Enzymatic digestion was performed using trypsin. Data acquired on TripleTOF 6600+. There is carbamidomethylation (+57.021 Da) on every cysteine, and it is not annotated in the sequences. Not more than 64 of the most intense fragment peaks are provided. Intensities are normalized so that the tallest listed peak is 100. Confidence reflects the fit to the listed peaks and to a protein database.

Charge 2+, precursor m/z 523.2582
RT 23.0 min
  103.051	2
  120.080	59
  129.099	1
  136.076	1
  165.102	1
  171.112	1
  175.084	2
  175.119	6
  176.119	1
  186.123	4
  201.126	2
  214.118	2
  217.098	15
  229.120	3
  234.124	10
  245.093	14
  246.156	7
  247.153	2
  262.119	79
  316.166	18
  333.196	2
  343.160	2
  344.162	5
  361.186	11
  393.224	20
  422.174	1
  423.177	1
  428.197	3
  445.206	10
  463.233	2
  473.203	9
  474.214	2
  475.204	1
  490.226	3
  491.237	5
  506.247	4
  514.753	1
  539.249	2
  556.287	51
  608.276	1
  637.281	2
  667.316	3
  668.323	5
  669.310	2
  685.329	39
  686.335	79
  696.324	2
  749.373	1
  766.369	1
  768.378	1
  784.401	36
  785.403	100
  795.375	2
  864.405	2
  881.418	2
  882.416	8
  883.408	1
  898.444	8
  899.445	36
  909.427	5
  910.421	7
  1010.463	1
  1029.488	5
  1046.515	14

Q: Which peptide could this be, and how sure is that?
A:
* FNVEYFAR	99%

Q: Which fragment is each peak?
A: imm(F) 120.080 | imm(Y) 136.076 | y1+ 175.119 | NV-CO internal 186.123 | NV internal 214.118 | VE internal 229.120 | a2+ 234.124 | b2-NH3+ 245.093 | y2+ 246.156 | b2+ 262.119 | a3+ 333.196 | NVE internal 343.160 | b3-NH3+ 344.162 | b3+ 361.186 | y3+ 393.224 | b4-NH3+ 473.203 | b4+ 490.226 | VEYF internal 539.249 | y4+ 556.287 | y5-H2O+ 667.316 | y5+ 685.329 | y6+ 784.401 | y7-NH3+ 881.418 | y7+ 898.444

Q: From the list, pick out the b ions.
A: b2, b3 and b4.

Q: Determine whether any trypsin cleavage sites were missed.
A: No site was missed.